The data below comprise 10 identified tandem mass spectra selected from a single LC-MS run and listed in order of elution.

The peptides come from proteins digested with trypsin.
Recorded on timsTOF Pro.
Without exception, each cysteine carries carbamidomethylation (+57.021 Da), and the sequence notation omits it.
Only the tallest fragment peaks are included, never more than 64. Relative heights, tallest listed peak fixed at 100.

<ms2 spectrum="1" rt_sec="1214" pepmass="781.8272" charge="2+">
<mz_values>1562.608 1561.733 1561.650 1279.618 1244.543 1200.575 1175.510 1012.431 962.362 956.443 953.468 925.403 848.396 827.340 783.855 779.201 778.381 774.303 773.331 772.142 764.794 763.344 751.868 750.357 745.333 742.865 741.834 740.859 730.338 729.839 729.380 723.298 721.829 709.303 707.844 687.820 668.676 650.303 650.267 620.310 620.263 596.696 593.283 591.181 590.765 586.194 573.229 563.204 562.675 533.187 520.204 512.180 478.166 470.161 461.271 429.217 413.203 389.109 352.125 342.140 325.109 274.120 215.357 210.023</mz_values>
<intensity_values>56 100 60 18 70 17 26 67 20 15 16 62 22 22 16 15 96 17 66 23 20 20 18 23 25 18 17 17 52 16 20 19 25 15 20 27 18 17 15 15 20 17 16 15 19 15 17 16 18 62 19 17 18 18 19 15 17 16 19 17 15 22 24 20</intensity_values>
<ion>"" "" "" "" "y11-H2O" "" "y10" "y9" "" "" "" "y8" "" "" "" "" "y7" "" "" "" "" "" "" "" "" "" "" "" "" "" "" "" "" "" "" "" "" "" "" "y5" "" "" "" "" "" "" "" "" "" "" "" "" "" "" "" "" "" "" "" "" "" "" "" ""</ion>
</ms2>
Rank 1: EGNSYSM(ox)GTCIAEK
Match confidence: 90%
Not ruled out: nothing close
Elemental formula: C62H99N17O26S2
Precursor neutral mass: 1561.640 Da

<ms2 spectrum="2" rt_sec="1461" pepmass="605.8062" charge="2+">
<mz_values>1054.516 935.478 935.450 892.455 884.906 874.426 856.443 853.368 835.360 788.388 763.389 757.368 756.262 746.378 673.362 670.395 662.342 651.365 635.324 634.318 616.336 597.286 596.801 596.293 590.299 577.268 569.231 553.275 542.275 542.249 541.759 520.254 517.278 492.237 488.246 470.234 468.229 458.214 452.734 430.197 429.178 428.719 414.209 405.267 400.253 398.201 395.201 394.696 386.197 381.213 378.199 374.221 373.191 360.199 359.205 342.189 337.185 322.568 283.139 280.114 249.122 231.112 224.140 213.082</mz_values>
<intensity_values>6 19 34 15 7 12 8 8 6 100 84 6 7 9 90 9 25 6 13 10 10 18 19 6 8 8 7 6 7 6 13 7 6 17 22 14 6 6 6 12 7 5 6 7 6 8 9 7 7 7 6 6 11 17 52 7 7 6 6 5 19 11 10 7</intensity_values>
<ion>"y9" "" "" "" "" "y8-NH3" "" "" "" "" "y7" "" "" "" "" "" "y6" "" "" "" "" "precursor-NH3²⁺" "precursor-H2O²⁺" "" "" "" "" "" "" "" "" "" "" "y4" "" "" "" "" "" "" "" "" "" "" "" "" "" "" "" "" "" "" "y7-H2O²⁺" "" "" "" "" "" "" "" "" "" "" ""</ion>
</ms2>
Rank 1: GVYQTAVESTR
Match confidence: 99%
Not ruled out: nothing close
Elemental formula: C51H83N15O19
Precursor neutral mass: 1209.598 Da

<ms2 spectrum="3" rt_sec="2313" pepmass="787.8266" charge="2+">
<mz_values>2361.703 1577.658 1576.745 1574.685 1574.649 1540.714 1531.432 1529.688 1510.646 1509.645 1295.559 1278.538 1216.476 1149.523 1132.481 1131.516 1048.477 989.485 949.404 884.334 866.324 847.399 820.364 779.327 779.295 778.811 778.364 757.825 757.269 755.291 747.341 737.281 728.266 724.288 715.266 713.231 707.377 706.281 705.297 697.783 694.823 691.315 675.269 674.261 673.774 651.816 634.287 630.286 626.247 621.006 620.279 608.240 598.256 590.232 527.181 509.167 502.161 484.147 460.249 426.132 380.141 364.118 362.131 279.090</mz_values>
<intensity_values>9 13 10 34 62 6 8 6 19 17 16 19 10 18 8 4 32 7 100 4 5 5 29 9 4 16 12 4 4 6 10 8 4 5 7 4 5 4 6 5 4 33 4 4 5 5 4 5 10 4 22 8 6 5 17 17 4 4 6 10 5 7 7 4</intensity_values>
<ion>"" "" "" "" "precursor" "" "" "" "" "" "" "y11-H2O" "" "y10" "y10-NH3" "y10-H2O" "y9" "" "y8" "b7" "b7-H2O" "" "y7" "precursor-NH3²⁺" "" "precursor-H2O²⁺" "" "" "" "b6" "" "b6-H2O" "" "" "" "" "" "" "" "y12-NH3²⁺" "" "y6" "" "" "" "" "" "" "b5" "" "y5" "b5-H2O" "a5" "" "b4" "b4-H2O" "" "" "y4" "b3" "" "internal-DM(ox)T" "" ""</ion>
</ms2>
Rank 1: YDM(ox)TVEEACDLGR
Match confidence: 99%
Not ruled out: nothing close
Elemental formula: C63H99N17O26S2
Precursor neutral mass: 1573.639 Da

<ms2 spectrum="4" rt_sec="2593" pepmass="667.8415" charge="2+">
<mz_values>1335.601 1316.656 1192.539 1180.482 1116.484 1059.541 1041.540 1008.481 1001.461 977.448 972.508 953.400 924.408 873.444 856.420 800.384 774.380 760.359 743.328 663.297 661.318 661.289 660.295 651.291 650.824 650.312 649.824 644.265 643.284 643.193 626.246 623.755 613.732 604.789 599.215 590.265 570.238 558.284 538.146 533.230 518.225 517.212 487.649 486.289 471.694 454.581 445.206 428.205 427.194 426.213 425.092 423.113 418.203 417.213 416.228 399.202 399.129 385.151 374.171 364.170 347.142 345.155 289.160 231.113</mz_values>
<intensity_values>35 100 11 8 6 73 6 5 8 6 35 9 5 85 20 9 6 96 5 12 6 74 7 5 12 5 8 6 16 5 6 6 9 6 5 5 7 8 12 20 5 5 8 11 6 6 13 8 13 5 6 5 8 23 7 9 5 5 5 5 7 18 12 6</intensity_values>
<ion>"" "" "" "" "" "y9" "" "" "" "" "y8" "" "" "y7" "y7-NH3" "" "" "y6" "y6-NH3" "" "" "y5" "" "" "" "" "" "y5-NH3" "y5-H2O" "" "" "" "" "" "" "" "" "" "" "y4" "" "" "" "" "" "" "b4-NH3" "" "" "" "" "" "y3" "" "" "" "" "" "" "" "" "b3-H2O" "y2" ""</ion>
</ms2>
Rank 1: QFSVLVQDENR
Match confidence: 99%
Not ruled out: nothing close
Elemental formula: C57H91N17O20
Precursor neutral mass: 1333.668 Da

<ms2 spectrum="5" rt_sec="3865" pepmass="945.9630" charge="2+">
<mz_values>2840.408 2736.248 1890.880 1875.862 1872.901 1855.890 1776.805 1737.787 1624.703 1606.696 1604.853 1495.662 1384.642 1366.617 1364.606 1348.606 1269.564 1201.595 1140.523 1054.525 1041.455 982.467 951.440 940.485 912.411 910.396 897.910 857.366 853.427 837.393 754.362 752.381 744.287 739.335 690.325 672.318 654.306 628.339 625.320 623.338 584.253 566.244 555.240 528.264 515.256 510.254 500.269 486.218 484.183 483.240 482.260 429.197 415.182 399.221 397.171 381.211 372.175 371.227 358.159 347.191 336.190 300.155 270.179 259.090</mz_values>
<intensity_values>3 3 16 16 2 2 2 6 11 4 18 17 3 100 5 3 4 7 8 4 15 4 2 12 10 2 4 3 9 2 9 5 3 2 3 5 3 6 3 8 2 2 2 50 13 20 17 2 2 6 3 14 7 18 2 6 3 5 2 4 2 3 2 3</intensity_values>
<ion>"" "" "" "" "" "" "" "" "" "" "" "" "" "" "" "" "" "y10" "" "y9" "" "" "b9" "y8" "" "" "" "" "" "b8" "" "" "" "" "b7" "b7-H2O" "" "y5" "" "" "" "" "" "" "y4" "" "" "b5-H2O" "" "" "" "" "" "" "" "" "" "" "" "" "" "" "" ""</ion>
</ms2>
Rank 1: SDLSTSVFNPSQLPENR
Match confidence: 90%
Not ruled out: nothing close
Elemental formula: C80H127N23O30
Precursor neutral mass: 1889.911 Da

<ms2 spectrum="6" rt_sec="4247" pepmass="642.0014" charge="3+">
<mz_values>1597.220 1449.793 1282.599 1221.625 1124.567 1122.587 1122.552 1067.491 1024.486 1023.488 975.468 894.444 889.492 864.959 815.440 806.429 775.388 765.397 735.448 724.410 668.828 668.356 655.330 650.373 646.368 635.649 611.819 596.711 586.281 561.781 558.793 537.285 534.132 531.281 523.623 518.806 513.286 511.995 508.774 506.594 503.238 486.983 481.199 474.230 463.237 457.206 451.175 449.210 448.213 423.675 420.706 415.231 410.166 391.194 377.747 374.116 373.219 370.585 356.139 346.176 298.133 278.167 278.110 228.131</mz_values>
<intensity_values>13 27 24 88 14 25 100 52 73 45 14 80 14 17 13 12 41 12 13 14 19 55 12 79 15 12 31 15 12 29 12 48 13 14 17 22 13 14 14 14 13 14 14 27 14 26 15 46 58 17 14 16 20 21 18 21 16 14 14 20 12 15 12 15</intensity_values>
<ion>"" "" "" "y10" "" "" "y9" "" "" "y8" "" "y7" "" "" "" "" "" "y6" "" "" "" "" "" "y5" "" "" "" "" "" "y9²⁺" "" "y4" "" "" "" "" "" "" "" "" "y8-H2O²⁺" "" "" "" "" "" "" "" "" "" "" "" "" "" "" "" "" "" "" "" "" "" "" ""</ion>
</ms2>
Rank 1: AQNYIIVVEEDLHQPR
Match confidence: 99%
Not ruled out: nothing close
Elemental formula: C85H134N24O27
Precursor neutral mass: 1922.982 Da

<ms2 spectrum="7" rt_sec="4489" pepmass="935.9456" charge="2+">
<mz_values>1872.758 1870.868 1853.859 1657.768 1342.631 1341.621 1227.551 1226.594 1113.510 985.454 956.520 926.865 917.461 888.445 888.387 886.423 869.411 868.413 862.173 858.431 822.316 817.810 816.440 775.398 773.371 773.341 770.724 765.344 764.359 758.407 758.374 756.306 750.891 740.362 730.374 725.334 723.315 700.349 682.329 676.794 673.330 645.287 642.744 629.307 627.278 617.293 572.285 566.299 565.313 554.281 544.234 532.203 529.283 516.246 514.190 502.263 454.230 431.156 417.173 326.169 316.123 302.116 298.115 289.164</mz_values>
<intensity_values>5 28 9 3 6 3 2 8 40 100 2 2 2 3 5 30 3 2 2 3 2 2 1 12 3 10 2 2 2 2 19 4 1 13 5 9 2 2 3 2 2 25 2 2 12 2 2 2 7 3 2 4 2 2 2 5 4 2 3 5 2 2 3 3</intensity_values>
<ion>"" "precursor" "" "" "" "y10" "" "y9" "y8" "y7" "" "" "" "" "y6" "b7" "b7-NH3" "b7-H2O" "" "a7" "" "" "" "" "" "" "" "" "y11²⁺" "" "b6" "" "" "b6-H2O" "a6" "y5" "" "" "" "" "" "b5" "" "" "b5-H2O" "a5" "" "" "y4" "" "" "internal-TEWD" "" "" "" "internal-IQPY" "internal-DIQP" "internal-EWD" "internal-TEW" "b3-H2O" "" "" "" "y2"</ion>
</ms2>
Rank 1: LTEWDIQPYCYINR
Match confidence: 99%
Not ruled out: nothing close
Elemental formula: C85H123N21O25S
Precursor neutral mass: 1869.877 Da

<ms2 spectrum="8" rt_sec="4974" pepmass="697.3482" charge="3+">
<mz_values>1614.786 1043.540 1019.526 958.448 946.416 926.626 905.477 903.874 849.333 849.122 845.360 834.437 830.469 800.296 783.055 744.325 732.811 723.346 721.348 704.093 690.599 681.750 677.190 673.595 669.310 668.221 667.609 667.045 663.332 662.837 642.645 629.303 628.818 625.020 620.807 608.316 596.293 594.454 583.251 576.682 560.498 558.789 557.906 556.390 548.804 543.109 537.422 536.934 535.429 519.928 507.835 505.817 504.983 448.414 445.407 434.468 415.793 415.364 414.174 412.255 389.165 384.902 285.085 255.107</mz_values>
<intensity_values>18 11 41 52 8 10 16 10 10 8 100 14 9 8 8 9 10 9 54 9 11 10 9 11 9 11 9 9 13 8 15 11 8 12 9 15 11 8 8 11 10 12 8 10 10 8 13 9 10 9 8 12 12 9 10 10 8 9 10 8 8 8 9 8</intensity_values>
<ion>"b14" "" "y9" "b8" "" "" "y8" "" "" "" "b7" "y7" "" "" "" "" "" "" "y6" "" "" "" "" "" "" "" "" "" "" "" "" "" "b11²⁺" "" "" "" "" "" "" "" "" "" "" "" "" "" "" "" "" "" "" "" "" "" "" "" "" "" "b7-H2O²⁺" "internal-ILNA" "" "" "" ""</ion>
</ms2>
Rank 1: LEDRTDDILNALNMISEK
Match confidence: 90%
Not ruled out: nothing close
Elemental formula: C87H148N24O33S
Precursor neutral mass: 2089.023 Da

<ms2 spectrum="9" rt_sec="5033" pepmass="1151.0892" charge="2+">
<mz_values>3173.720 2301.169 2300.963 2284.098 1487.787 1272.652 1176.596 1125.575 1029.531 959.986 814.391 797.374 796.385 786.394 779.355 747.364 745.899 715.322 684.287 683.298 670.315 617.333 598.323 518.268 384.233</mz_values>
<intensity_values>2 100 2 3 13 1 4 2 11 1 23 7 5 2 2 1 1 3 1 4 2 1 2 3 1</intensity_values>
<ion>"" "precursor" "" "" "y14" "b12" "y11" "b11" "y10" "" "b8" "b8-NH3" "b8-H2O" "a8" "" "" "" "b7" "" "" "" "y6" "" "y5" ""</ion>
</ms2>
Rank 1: GNVLSEDVPLTFPTDVVQGSAR
Match confidence: 90%
Not ruled out: nothing close
Elemental formula: C100H161N27O35
Precursor neutral mass: 2300.164 Da

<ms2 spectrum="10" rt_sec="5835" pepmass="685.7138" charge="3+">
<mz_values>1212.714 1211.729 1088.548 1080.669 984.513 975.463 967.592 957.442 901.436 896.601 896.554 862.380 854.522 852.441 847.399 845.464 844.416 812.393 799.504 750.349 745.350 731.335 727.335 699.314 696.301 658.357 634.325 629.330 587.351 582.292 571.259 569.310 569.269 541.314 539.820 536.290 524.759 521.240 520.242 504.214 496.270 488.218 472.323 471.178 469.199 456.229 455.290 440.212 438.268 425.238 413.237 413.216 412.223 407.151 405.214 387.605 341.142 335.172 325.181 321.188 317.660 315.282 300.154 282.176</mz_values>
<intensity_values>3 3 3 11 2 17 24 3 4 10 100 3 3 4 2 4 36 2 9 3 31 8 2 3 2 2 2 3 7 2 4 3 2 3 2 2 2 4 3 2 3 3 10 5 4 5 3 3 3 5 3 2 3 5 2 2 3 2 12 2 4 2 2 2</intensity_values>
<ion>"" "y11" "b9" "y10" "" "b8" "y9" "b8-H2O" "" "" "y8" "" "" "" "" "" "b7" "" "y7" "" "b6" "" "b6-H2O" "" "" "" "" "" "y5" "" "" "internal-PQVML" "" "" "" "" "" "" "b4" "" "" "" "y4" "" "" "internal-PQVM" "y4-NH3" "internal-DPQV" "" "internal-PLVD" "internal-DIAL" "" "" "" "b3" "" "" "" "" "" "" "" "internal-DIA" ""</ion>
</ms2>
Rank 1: IYQDPQVMLAPLVDIALR
Match confidence: 99%
Not ruled out: nothing close
Elemental formula: C94H155N23O26S
Precursor neutral mass: 2054.120 Da